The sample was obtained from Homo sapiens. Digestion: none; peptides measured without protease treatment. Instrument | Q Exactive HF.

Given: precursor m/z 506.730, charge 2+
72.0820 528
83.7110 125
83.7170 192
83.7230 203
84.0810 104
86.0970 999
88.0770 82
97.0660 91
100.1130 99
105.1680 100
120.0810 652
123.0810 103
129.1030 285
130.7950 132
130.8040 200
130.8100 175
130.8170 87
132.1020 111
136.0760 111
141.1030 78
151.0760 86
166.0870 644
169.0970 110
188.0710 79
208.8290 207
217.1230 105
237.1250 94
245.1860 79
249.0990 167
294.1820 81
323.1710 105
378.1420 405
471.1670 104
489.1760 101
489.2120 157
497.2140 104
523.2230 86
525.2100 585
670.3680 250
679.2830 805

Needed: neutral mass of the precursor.
First m/z − 1.00728, then × 2: 1011.445 Da.

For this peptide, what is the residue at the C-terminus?
Phenylalanine, i.e. F.

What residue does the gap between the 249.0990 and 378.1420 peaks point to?
gap=129.0430; residue=glutamate (E); residue mass=129.0426

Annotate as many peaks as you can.
120.0810 [immonium F], 166.0870 [y1], 237.1250 [y2], 249.0990 [b2], 323.1710 [PGPA internal], 378.1420 [b3], 497.2140 [a4], 525.2100 [b4], 679.2830 [b6]

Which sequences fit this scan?
[Gln->pyro-Glu]-QHEFPGPAF
Posterior probability: 99%